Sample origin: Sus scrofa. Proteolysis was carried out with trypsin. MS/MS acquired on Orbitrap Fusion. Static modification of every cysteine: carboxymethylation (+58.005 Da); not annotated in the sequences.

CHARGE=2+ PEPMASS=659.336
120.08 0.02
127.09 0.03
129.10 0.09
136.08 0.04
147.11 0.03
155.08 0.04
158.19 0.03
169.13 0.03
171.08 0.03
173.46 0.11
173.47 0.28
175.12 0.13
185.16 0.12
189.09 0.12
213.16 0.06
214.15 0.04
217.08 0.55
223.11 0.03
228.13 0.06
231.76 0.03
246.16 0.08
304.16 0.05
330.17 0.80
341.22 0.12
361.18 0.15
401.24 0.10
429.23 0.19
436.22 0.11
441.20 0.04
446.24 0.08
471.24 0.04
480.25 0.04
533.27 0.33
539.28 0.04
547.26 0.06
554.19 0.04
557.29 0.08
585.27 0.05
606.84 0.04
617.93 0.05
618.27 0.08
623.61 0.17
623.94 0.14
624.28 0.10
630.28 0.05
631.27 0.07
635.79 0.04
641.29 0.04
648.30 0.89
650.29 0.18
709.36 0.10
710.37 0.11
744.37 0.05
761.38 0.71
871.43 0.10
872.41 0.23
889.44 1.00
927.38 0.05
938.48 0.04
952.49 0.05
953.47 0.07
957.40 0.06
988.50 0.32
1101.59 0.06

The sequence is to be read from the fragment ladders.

The precursor at m/z 659.336, charge 2+, has a neutral mass of 1316.657 Da.

y-ion ladder, read starting at the C-terminus, from H2O plus a proton (19.018):
y1 175.12: +156.10 = R
y2 304.16: +129.04 = E
y4 446.24: +142.08 = maybe A + A
y5 533.27: +87.03 = S
y6 648.30: +115.03 = maybe D
y7 761.38: +113.08 = L/I
y8 889.44: +128.06 = Q
y9 988.50: +99.06 = V
y10 1101.59: +113.09 = L/I
Going from the last y ion to the whole peptide (MH+): 216.07 = possibly D + T, or E + S

b series, reading in from the N-terminus, initial value a proton (1.007):
b2 217.08: +216.07 = possibly D + T, or E + S
b3 330.17: +113.09 = L/I
b4 429.23: +99.06 = V
b5 557.29: +128.06 = Q

The steps fix <gap 216.07>LVQL<gap 115.03>S<gap 142.08>ER, where a mass stands for residues that they leave open. Mass does not tell L from I, so L stands for either.

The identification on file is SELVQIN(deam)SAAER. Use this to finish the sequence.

The gap of 216.07 is SE, calculated 216.075.
The gap of 115.03 is N(deam), calculated 115.027.
The gap of 142.08 is AA, calculated 142.074.
Whole peptide: calculated 1316.657 Da, measured 1316.657.

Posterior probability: 0.99
Marked peaks: 175.12 y1 | 185.16 internal LV-CO | 189.09 a2 | 213.16 internal LV | 217.08 b2 | 228.13 internal VQ | 304.16 y2 | 330.17 b3 | 341.22 internal LVQ | 401.24 a4 | 429.23 b4 | 436.22 y8-H2O++ | 446.24 y4 | 533.27 y5 | 539.28 b5-H2O | 557.29 b5 | 630.28 y6-H2O | 631.27 y6-NH3 | 648.30 y6 | 761.38 y7 | 871.43 y8-H2O | 872.41 y8-NH3 | 889.44 y8 | 988.50 y9 | 1101.59 y10